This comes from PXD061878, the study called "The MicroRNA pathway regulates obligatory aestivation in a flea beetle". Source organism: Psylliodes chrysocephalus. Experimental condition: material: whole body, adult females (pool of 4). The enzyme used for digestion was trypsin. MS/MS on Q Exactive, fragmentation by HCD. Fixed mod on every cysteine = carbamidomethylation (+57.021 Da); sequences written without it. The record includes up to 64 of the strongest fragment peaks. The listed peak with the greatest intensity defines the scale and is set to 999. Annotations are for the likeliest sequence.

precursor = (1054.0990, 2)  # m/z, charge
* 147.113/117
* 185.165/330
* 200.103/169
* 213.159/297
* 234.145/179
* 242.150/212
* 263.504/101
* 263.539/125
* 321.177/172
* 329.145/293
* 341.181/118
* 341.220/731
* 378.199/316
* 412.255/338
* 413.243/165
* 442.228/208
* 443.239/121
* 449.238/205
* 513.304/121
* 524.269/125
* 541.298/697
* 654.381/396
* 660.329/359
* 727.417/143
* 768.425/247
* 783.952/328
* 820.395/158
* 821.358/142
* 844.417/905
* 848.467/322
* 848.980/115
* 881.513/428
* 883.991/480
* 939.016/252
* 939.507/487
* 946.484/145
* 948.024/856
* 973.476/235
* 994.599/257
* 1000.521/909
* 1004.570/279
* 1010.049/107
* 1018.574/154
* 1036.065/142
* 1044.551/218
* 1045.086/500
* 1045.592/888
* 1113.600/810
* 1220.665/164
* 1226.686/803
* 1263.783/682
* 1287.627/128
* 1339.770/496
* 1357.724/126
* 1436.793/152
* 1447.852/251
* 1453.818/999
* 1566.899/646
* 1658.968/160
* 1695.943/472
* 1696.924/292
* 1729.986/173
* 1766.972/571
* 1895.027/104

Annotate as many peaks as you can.
ion	m/z
y(1)	147.113
a(2)	185.165
internal QA	200.103
b(2)	213.159
y(2)	234.145
internal LQ	242.150
y(3)	321.177
internal QAE	329.145
b(3)	341.220
y(4)	378.199
b(4)	412.255
internal LQAE	442.228
y(5)	449.238
a(5)	513.304
b(5)-NH3	524.269
b(5)	541.298
b(6)	654.381
y(7)	660.329
y(14)^2	727.417
b(7)	768.425
y(15)^2	783.952
y(9)	844.417
y(16)^2	848.467
b(8)	881.513
y(17)^2	883.991
y(18)-H2O^2	939.016
y(18)-NH3^2	939.507
y(18)^2	948.024
b(9)	994.599
y(10)	1000.521
y(19)^2	1004.570
precursor-H2O^2	1045.086
precursor-NH3^2	1045.592
y(11)	1113.600
y(12)	1226.686
b(11)	1263.783
y(13)	1339.770
y(14)-NH3	1436.793
b(13)	1447.852
y(14)	1453.818
y(15)	1566.899
b(15)	1658.968
y(16)	1695.943
b(16)	1729.986
y(17)	1766.972
y(18)	1895.027

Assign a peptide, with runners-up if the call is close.
#1 VLQAEINLIIRPSPNAGSSK (confidence 99%)